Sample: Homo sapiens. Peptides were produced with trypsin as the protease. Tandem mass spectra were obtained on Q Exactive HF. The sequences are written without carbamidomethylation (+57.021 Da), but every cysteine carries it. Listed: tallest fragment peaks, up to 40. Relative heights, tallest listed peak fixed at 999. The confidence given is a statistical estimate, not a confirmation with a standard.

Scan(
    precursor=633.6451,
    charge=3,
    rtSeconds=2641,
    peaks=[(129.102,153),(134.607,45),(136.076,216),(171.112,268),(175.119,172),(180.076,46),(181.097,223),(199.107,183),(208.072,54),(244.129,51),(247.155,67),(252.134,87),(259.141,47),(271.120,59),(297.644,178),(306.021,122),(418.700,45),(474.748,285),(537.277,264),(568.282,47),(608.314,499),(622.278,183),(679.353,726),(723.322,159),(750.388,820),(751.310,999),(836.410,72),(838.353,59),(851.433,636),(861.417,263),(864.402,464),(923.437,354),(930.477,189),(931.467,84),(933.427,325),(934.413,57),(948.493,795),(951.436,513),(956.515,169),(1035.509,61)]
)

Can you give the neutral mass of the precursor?
1897.913 Da, found by subtracting 1.00728 from the m/z and multiplying the difference by 3.

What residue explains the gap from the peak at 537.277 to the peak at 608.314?
Observed difference: 71.037. Matching residue: alanine (A). Residue mass: 71.037.

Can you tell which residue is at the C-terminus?
Residue: arginine (R).

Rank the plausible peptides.
MRNGYELSPTAAANFTR
Probability: 99%
Could also be: none close

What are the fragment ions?
751.31 = b(6), 750.39 = y(7), 948.49 = y(9), 679.35 = y(6), 851.43 = y(8), 951.44 = b(8), 608.31 = y(5), 864.40 = b(7), 923.44 = a(8), 933.43 = b(8)-H2O, 474.75 = y(9)++, 171.11 = int(PT-CO), 537.28 = y(4), 181.10 = int(PT-H2O), 136.08 = immonium Y, 930.48 = y(9)-H2O, 199.11 = int(PT), 622.28 = b(5), 175.12 = y(1), 723.32 = a(6), 931.47 = y(9)-NH3, 836.41 = a(7), 1035.51 = y(10), 271.12 = b(2)-NH3, 934.41 = b(8)-NH3, 244.13 = int(TAA), 259.14 = y(2)-NH3

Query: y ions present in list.
y1, y4, y5, y6, y7, y8, y9 and y10.